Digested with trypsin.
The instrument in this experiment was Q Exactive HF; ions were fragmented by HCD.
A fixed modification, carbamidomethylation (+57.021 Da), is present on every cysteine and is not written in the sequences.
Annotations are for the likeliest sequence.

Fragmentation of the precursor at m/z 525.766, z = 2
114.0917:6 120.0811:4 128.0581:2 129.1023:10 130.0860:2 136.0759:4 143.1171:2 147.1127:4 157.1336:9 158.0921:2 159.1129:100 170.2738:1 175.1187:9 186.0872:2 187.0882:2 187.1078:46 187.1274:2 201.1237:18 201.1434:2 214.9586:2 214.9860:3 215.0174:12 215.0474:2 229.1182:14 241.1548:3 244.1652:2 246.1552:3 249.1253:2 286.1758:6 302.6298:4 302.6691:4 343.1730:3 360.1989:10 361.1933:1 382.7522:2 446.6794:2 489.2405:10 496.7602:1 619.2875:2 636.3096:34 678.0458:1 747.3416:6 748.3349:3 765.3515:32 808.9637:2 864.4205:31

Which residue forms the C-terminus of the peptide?
The residue is arginine (R).

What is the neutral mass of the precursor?
First m/z − 1.00728, then × 2: 1049.517 Da.

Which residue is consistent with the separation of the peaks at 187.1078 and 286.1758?
Gap: 99.0680 | Match: valine (V) | Residue mass: 99.0684

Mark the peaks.
  175.1187 y1 +R
  246.1552 y2 +A
  360.1989 y3 +N
  489.2405 y4 +E
  636.3096 y5 +F
  765.3515 y6 +E
  864.4205 y7 +V
  187.1078 b2 +SV
  286.1758 b3 +V
  158.0921 y1-NH3
  343.1730 y3-NH3
  619.2875 y5-NH3
  747.3416 y6-H2O
  159.1129 a2
  186.0872 internal NA
  201.1237 internal VE-CO
  229.1182 internal VE
  120.0811 Imm-F

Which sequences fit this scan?
SVVEFENAR
Match probability: 0.99